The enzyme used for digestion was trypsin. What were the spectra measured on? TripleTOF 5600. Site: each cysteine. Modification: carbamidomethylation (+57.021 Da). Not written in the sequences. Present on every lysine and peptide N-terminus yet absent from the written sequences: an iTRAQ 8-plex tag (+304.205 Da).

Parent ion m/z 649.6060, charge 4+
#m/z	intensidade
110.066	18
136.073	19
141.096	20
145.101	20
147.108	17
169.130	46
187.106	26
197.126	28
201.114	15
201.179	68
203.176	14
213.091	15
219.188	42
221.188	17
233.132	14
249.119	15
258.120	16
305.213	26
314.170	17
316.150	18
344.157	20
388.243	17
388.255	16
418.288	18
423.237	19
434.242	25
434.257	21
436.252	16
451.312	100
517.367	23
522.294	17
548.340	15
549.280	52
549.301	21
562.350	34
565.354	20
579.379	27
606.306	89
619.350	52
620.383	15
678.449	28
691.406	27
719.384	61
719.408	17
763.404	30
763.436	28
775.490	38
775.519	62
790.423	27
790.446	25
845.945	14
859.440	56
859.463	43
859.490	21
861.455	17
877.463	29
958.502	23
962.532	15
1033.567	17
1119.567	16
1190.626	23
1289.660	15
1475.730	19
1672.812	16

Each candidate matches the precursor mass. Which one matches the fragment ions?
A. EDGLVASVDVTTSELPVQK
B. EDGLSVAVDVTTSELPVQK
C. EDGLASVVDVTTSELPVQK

EDGLASVVDVTTSELPVQK, listed as C. Tally of matched b and y ions: 10 for A, 10 for B and 12 for C.

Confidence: high, 99%
Fragment matches: y1 451.312, b3 606.306, b4 719.384, b6-18 859.440, b2 549.280, y4 775.490, y2-17 562.350, b6 877.463, y3 678.449, b5 790.423, y2 579.379, cleaved tag 305.213, b9 1190.626, b7-18 958.502, b1 434.257, int(DVT) 316.150, int(VVD) 314.170, y4^2 388.255